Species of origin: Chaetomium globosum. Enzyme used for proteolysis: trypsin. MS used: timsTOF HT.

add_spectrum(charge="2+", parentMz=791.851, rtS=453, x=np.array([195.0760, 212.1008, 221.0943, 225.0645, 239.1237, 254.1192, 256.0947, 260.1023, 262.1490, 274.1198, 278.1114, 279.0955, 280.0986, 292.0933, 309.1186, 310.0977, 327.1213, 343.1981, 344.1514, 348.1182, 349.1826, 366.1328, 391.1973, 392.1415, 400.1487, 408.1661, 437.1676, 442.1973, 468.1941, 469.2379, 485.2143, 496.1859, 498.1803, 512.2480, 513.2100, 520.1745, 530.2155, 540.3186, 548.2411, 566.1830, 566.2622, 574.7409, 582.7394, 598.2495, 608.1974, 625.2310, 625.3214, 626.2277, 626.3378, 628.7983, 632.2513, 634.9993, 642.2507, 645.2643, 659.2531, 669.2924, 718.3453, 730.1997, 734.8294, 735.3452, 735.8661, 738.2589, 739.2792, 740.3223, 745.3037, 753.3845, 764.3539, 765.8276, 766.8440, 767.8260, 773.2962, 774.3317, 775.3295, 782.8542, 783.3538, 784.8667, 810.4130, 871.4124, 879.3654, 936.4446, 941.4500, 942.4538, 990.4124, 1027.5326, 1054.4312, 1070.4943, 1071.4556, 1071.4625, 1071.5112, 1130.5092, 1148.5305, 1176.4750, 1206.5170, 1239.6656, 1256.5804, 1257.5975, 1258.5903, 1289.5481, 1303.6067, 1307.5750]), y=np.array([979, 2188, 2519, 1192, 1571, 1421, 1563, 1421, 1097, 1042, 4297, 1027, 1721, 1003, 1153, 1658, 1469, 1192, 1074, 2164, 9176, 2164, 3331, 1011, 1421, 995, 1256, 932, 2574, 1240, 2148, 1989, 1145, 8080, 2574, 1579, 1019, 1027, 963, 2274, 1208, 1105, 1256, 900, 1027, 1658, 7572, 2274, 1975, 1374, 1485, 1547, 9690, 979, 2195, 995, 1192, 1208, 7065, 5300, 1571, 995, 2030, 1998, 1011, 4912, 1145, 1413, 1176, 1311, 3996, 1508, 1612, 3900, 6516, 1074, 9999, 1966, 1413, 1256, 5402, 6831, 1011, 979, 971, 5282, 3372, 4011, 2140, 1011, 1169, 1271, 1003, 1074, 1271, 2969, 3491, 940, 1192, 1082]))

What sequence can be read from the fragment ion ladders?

With a charge of 2+, the precursor at m/z 791.851 amounts to 1581.687 Da as a neutral molecule.

With water plus a proton (19.018) as the starting point, the y ladder from the C-terminus reads:
y2 262.1490: +243.1312 = a gap that could be D + K, or R + S
y3 349.1826: +87.0336 = S
y4 512.2480: +163.0654 = Y
y5 625.3214: +113.0734 = L/I
y6 753.3845: +128.0631 = Q
y7 810.4130: +57.0285 = G
y8 941.4500: +131.0370 = M
y9 1070.4943: +129.0443 = E
y10 1256.5804: +186.0861 = W
From the last y ion up to MH+: 326.11 = a gap consistent with Y + Y

The b series is read from the N-terminus and starts from a proton (1.007):
b2 212.1008: +211.0935 = a gap that could be N + P
b4 513.2100: +301.1092 = a gap that could be D + W
b5 642.2507: +129.0407 = E
b6 773.2962: +131.0455 = M
b? 1071.4556: +298.1594 = a gap (residues unknown)

Joining the ladders at b 212.1008 and y 1256.5804: 115.02 = D

Combined: [gap 211.0935]DWEMGQLYS[gap 243.1312]. These steps give only the mass of each gap. L = Leu or Ile.

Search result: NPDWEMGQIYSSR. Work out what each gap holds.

The gap of 211.0935 is NP, calculated 211.096.
The gap of 243.1312 is SR, calculated 243.133.
The whole peptide comes to 1581.688 Da, against 1581.687 measured.

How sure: high
Fragment ions: 262.1490 (y2), 349.1826 (y3), 512.2480 (y4), 625.3214 (y5), 753.3845 (y6), 810.4130 (y7), 941.4500 (y8), 1070.4943 (y9), 1256.5804 (y10), 628.7983 (y10(2+)), 734.8294 (y12(2+)), 212.1008 (b2), 513.2100 (b4), 642.2507 (b5), 773.2962 (b6), 1071.4556 (b9), 195.0760 (b2-NH3), 309.1186 (b3-H2O), 310.0977 (b3-NH3), 496.1859 (b4-NH3), 625.2310 (b5-NH3), 1054.4312 (b9-NH3), 485.2143 (a4), 782.8542 (p-H2O(2+)), 659.2531 (PDWEM internal), 783.3538 (p-H2O(2+) isotope)